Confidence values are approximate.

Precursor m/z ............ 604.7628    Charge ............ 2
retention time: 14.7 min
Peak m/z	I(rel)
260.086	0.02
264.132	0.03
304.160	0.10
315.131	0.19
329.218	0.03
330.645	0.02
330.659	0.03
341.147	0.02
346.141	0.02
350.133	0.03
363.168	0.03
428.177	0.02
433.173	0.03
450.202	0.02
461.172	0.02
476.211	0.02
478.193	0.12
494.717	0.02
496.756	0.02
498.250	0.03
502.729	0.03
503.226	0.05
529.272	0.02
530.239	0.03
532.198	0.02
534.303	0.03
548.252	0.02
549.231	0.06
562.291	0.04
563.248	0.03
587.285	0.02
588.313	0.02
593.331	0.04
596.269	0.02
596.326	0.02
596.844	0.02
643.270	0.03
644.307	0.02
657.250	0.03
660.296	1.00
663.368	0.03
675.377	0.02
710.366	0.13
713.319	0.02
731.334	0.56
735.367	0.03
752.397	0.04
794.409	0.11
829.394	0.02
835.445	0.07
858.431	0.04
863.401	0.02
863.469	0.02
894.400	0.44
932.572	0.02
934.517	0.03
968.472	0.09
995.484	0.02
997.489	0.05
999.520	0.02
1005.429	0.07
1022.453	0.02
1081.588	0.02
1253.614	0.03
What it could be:
- DAQYAPSGDER (0.99)
Mods: none
Elemental formula: C49H73N15O21
Matched intensity: 66%
Bond coverage: 7 of 10
Measured neutral mass: 1207.511 Da
Order not shown by the fragments: D1-A2, G8-D9, E10-R11
Assignments:
- y2, 304.160
- b3, 315.131
- int AQY, 363.168
- a4, 450.202
- b4-NH3, 461.172
- y4, 476.211
- b4, 478.193
- y9-H2O^2+, 502.729
- y9-NH3^2+, 503.226
- b5-NH3, 532.198
- b5, 549.231
- y5, 563.248
- y6-NH3, 643.270
- y6, 660.296
- y7-H2O, 713.319
- y7, 731.334
- y8, 894.400
- y9-NH3, 1005.429
- y9, 1022.453

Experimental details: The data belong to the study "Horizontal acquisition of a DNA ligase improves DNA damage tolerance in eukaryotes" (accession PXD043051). Sampled organism(s): Adineta vaga. Sample details: material: whole animal soluble protein extract. The proteins underwent trypsin digestion. The experiment used timsTOF Pro as its mass spectrometer.